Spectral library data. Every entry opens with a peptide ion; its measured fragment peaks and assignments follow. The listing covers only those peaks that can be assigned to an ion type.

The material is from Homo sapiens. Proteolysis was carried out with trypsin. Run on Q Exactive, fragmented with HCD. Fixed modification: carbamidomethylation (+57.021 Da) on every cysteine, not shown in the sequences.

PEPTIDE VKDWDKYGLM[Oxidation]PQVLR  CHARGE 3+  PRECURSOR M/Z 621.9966
136.075 : 19 [imm Y],
159.091 : 11 [imm W],
175.119 : 24 [y(1)],
228.171 : 17 [b(2)],
288.201 : 10 [y(2)],
343.197 : 17 [b(3)],
515.331 : 9 [y(4)],
545.232 : 10 [int(KDWD)],
612.383 : 100 [y(5)],
695.423 : 11 [y(6)-CH4SO],
759.411 : 19 [y(6)],
865.525 : 25 [y(8)-CH4SO],
929.521 : 31 [y(8)],
1092.577 : 16 [y(9)]
Confidence: confident, 99%

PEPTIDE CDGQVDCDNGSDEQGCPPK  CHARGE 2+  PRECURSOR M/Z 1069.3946
101.071 : 7 [imm Q],
130.085 : 7 [y(1)-NH3],
133.043 : 12 [a(1)],
147.112 : 5 [y(1)],
186.087 : 13 [int(GQ)],
244.164 : 23 [y(2)],
276.063 : 23 [b(2)],
301.113 : 11 [int(DGQ)],
333.085 : 13 [b(3)],
341.217 : 100 [y(3)],
443.130 : 7 [b(4)-H2O],
444.120 : 8 [b(4)-NH3],
461.144 : 37 [b(4)],
558.267 : 14 [y(5)],
560.214 : 8 [b(5)],
675.242 : 10 [b(6)],
686.321 : 7 [y(6)],
815.369 : 8 [y(7)],
1074.448 : 12 [y(10)],
1188.494 : 8 [y(11)],
1578.565 : 16 [y(14)],
1677.647 : 8 [y(15)]
Confidence: confident, 99%